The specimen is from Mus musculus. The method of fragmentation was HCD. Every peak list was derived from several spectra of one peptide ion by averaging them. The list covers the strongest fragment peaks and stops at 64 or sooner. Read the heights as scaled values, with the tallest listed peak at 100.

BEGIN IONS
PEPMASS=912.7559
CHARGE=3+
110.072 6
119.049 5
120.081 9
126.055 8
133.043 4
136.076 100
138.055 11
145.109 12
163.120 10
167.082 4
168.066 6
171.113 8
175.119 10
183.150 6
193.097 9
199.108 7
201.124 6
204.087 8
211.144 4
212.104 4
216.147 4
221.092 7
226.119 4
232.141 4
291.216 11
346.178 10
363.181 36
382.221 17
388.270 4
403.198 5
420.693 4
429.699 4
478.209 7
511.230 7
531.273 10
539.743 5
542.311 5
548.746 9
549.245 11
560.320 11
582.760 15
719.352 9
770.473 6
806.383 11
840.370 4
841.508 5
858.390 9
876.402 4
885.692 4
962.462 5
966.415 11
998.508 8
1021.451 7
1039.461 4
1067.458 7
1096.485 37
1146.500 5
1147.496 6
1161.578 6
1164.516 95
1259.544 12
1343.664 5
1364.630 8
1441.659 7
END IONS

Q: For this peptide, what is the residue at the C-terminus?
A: It is arginine (R).

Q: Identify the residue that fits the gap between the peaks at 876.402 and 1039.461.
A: The gap is 163.059, which matches tyrosine (Y), residue mass 163.063.

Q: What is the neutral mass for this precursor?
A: 2735.246 Da, calculated as (m/z − 1.00728) × 3.

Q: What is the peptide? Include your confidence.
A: [iTRAQ4plex]-APS[Phospho]PPTTYGYISIPTC[Carbamidomethyl]SGLADMGR
P(correct): 98%

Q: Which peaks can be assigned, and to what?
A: {"175.119": "y1+", "232.141": "y2+", "363.181": "y3+", "478.209": "y4+", "549.245": "y5+", "719.352": "y7+", "806.383": "y8+", "966.415": "y9+", "1067.458": "y10+", "1164.516": "y11+", "582.760": "y11++", "1364.630": "y13+", "216.147": "b1+", "876.402": "b7+", "1039.461": "b8+", "1096.485": "b9+", "1259.544": "b10+", "1146.500": "y11-H2O+", "1147.496": "y11-NH3+", "382.221": "b3-H3PO4+", "858.390": "b7-H2O+", "1021.451": "b8-H2O+", "998.508": "b9-H3PO4+", "1161.578": "b10-H3PO4+", "1441.659": "b12-H2O+", "171.113": "internal GL", "183.150": "internal IP-CO", "193.097": "internal YG-CO", "199.108": "internal PT", "201.124": "internal IS", "211.144": "internal IP", "221.092": "internal YG", "133.043": "immonium C(cam)", "136.076": "immonium Y", "145.109": "cleaved tag"}

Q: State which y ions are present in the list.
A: y1, y2, y3, y4, y5, y7, y8, y9, y10, y11 and y13.

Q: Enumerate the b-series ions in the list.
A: b1, b7, b8, b9 and b10.